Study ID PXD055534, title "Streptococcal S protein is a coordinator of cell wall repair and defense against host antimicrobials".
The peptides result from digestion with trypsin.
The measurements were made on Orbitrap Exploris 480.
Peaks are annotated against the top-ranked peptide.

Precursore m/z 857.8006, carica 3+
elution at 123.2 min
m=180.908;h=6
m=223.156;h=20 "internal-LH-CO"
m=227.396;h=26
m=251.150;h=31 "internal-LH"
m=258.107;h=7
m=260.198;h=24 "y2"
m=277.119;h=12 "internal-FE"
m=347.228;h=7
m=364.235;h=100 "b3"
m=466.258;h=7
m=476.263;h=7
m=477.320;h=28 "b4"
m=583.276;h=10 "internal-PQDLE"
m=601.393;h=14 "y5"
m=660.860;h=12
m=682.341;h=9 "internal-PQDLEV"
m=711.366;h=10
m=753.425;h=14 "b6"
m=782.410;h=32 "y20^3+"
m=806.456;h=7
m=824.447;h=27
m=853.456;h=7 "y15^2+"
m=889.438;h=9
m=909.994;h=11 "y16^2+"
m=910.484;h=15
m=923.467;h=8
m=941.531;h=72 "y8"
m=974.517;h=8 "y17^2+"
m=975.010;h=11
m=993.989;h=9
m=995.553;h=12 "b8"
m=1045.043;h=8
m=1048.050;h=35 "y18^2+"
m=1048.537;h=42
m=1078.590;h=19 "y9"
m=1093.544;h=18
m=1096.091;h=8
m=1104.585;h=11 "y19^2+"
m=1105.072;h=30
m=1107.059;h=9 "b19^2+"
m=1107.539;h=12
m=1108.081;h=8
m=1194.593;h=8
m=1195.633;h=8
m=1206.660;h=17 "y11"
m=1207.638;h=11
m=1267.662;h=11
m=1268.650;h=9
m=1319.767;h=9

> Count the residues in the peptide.
Number of residues: 22.

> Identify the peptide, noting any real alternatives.
LLHIFEIEQELGAHPQDLEVLK
Chance of being right: 0.99